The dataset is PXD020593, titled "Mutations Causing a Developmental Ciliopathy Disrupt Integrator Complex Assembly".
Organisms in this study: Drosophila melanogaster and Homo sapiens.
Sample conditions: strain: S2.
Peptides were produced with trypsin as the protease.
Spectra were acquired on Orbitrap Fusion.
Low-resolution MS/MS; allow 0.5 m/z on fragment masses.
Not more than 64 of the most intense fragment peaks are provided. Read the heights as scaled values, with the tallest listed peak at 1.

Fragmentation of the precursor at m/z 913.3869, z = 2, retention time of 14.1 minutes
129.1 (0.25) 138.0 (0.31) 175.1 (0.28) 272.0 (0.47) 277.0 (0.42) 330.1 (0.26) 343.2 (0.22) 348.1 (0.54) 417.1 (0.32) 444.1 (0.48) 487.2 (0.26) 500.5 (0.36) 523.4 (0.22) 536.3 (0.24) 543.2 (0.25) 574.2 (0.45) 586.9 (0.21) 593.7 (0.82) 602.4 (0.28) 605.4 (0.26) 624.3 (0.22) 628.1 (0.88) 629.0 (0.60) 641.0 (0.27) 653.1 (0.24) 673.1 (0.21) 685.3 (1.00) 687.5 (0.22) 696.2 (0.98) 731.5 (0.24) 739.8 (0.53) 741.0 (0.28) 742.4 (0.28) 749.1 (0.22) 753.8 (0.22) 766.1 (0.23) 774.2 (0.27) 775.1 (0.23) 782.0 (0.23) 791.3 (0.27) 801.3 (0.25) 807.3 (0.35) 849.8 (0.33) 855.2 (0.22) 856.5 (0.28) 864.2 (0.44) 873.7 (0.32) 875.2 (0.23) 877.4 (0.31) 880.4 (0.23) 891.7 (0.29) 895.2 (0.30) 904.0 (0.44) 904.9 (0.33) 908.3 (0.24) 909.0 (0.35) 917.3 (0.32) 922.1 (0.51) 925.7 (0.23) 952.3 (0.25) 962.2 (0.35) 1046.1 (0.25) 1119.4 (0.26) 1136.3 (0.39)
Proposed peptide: EFASPSASSSSC[Carbamidomethyl]PSPGDR - high, 99%
Modifications: carbamidomethylation on C12; Cleavages seen: 9 of 17; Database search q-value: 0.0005; Source protein: Protein hairless (H, Q02308); Location: 809-826; Organism: Drosophila melanogaster; Precursor neutral mass: 1824.759 Da
Fragment assignments:
129.1 (0.25)(n/a) 138.0 (0.31)(n/a) 175.1 (0.28)(y(1)) 272.0 (0.47)(n/a) 277.0 (0.42)(b(2)) 330.1 (0.26)(b(3)-H2O or y(3)-NH3) 343.2 (0.22)(n/a) 348.1 (0.54)(b(3)) 417.1 (0.32)(b(4)-H2O) 444.1 (0.48)(y(4)) 487.2 (0.26)(n/a) 500.5 (0.36)(n/a) 523.4 (0.22)(n/a) 536.3 (0.24)(n/a) 543.2 (0.25)(n/a) 574.2 (0.45)(n/a) 586.9 (0.21)(n/a) 593.7 (0.82)(n/a) 602.4 (0.28)(n/a) 605.4 (0.26)(n/a) 624.3 (0.22)(n/a) 628.1 (0.88)(y(6)) 629.0 (0.60)(n/a) 641.0 (0.27)(n/a) 653.1 (0.24)(n/a) 673.1 (0.21)(n/a) 685.3 (1.00)(n/a) 687.5 (0.22)(n/a) 696.2 (0.98)(y(14)^2) 731.5 (0.24)(n/a) 739.8 (0.53)(y(15)^2) 741.0 (0.28)(n/a) 742.4 (0.28)(n/a) 749.1 (0.22)(n/a) 753.8 (0.22)(n/a) 766.1 (0.23)(n/a) 774.2 (0.27)(n/a) 775.1 (0.23)(n/a) 782.0 (0.23)(n/a) 791.3 (0.27)(n/a) 801.3 (0.25)(n/a) 807.3 (0.35)(n/a) 849.8 (0.33)(n/a) 855.2 (0.22)(n/a) 856.5 (0.28)(n/a) 864.2 (0.44)(b(9)) 873.7 (0.32)(n/a) 875.2 (0.23)(y(8)) 877.4 (0.31)(n/a) 880.4 (0.23)(n/a) 891.7 (0.29)(n/a) 895.2 (0.30)(n/a) 904.0 (0.44)(p-H2O^2) 904.9 (0.33)(n/a) 908.3 (0.24)(n/a) 909.0 (0.35)(n/a) 917.3 (0.32)(n/a) 922.1 (0.51)(n/a) 925.7 (0.23)(n/a) 952.3 (0.25)(n/a) 962.2 (0.35)(y(9)) 1046.1 (0.25)(n/a) 1119.4 (0.26)(n/a) 1136.3 (0.39)(y(11))